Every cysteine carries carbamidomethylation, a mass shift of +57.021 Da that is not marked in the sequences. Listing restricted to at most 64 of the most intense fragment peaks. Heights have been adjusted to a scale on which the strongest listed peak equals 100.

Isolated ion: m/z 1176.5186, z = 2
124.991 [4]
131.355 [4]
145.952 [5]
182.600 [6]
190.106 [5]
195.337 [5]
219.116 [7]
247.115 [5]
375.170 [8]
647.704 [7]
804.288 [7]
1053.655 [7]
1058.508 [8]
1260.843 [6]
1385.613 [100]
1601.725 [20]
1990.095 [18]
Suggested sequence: M[Oxidation]VQSAAFTDPDDTSAWFYQR, weak
What each peak is:
124.991 [4] ?
131.355 [4] ?
145.952 [5] ?
182.600 [6] ?
190.106 [5] ?
195.337 [5] ?
219.116 [7] a(2)
247.115 [5] b(2)
375.170 [8] b(3)
647.704 [7] ?
804.288 [7] ?
1053.655 [7] ?
1058.508 [8] y(8)
1260.843 [6] ?
1385.613 [100] y(11)
1601.725 [20] ?
1990.095 [18] ?

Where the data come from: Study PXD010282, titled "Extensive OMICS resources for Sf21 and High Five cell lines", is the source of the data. Species in the dataset: Spodoptera frugiperda and Trichoplusia ni. Conditions of this sample: strain: High Five; material: cells; extract: tryptic peptides, high pH reversed-phase prefractionated; method: MaxQuant Andromeda peak list, HCD FTMS. The proteins underwent trypsin digestion. The peak lists were processed by MaxQuant, which moves fragments of known charge to their 1+ m/z.